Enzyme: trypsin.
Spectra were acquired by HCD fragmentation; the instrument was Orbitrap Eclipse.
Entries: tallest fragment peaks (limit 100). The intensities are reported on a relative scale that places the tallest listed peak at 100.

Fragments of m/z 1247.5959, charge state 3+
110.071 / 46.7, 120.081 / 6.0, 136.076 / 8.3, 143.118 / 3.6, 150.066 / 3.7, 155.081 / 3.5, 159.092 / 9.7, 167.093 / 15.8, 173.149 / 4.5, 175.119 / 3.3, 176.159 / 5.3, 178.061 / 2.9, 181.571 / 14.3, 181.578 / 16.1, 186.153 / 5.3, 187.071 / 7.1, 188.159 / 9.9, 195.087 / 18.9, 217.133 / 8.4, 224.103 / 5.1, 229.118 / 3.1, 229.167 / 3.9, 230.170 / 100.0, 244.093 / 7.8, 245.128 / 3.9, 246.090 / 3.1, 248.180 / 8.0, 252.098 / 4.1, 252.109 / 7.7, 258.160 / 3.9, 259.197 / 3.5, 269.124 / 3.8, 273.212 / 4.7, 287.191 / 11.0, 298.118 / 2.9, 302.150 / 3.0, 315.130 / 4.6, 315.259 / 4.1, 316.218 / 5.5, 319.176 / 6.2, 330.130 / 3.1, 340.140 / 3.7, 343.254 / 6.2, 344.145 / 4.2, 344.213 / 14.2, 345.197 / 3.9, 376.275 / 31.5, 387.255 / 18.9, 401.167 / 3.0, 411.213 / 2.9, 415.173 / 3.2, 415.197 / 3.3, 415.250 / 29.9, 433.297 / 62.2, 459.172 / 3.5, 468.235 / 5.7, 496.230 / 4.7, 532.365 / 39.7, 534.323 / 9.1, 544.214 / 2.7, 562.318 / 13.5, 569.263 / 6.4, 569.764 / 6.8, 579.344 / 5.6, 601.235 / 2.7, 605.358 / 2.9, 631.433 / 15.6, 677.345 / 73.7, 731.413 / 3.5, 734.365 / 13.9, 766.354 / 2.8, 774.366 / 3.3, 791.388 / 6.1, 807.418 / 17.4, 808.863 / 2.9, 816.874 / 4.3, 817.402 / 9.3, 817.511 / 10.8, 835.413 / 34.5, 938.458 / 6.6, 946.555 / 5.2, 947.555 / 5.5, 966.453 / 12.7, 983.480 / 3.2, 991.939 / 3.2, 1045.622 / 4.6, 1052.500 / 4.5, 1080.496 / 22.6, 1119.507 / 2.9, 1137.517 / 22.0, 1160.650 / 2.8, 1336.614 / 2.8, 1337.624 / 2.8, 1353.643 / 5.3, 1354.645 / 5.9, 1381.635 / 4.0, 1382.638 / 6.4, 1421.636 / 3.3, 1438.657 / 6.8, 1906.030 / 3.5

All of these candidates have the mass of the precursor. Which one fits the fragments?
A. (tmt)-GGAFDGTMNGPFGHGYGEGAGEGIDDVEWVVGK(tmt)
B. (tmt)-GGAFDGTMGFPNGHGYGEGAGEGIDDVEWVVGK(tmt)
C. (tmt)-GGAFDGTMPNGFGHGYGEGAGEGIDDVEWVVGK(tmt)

(tmt)-GGAFDGTMNGPFGHGYGEGAGEGIDDVEWVVGK(tmt), option A. Matches among the b and y ions: 22 for A, 20 for B and 20 for C.

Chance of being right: 99%
Marked peaks:
mz,ion
230.170,cleaved tag
677.345,b5
433.297,y2
110.071,imm. H
532.365,y3
835.413,b7
376.275,y1
415.250,b3
1080.496,b9
1137.517,b10
195.087,internal GH
387.255,a3
807.418,y13-18(2+)
167.093,internal GH-28
631.433,y4
344.213,b2
734.365,b6
562.318,b4
966.453,b8
287.191,b1
817.511,y5
159.092,imm. W
817.402,b7-18
534.323,a4
217.133,internal PF-28
136.076,imm. Y
244.093,internal GEG
252.109,internal GHG
187.071,internal GE
1438.657,b13
938.458,a8
1382.638,b12 M+1
120.081,imm. F
1354.645,a12 M+1
947.555,y6 M+1
316.218,y4(2+)
1353.643,a12
946.555,y6
496.230,internal PFGHG
315.130,internal GEGA
1045.622,y7
1052.500,a9
816.874,b15(2+)
344.145,internal IDD
1381.635,b12
245.128,internal PF
269.124,internal NGP
155.081,internal GP
259.197,a1
459.172,internal DDVE
415.197,internal VEW
1421.636,b13-17
415.173,internal GHGY
229.118,internal ID
330.130,internal DDV
246.090,internal MN
401.167,internal GIDD
302.150,internal GPF
1119.507,b10-18
1160.650,y8